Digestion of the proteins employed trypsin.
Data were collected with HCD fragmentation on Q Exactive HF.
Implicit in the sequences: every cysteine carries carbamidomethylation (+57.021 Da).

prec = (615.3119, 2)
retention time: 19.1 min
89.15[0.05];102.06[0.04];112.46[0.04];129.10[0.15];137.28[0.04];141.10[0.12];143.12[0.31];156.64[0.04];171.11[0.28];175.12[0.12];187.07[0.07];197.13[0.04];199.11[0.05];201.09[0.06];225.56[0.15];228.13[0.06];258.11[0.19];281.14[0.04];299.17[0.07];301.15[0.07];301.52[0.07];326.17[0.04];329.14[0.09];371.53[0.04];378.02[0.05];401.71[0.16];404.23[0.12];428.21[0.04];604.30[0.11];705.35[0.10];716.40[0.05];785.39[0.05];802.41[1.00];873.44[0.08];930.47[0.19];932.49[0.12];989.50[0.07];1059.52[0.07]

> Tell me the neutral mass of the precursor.
It comes to 1228.609 Da, via (m/z − 1.00728) × 2.

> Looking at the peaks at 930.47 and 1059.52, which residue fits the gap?
The observed gap, 129.05, agrees with the residue mass of glutamate (E), 129.04.

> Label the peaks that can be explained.
y1 175.12; y4 404.23; y6 604.30; y7 705.35; y8 802.41; y8^2 401.71; y9 873.44; y10 930.47; y11 1059.52; b2 171.11; b5 428.21; y8-17 785.39; a2 143.12; internal EG 187.07; internal PT 199.11; internal AE 201.09; internal AEG 258.11; internal AEGA 329.14; imm(E) 102.06

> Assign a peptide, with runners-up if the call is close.
VAEGAPTAEGTAR
ID confidence: 0.99
Other contenders: none in contention